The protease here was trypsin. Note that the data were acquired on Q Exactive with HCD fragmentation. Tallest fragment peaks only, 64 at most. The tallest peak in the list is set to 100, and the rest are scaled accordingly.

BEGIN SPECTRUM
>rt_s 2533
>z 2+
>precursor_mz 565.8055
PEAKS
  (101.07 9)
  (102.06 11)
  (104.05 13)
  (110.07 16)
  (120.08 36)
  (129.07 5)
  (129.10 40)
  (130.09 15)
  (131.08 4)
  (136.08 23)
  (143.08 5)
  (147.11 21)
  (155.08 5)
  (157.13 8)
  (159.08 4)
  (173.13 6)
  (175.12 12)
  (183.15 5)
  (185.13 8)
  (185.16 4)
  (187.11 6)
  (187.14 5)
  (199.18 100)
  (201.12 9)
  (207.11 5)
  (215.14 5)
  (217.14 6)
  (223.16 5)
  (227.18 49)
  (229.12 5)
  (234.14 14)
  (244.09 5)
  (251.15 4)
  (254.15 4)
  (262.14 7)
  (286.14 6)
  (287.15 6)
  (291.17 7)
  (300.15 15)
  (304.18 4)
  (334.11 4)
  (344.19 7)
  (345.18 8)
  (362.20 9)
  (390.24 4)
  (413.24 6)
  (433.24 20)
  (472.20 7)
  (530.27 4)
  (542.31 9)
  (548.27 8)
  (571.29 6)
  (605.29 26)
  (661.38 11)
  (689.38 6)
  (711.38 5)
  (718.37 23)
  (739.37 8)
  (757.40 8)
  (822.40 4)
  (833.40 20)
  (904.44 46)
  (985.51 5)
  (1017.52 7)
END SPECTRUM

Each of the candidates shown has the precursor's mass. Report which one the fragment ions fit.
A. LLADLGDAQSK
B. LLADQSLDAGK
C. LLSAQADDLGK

Answer: A, LLADLGDAQSK. Matched fragment ions of the b and y series: 12 for A, 7 for B and 4 for C.

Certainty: firm, 99%
Annotation:
| m/z | ion |
|---|---|
| 147.11 | y1 |
| 234.14 | y2 |
| 362.20 | y3 |
| 433.24 | y4 |
| 548.27 | y5 |
| 605.29 | y6 |
| 718.37 | y7 |
| 833.40 | y8 |
| 904.44 | y9 |
| 1017.52 | y10 |
| 227.18 | b2 |
| 413.24 | b4 |
| 129.10 | y1-H2O |
| 130.09 | y1-NH3 |
| 344.19 | y3-H2O |
| 345.18 | y3-NH3 |
| 199.18 | a2 |
| 157.13 | int(LA-CO) |
| 185.13 | int(LA) |
| 201.12 | int(DL-CO) |
| 229.12 | int(DL) |
| 244.09 | int(GDA) |
| 286.14 | int(DLG) |
| 300.15 | int(LAD) |
| 101.07 | Q immonium |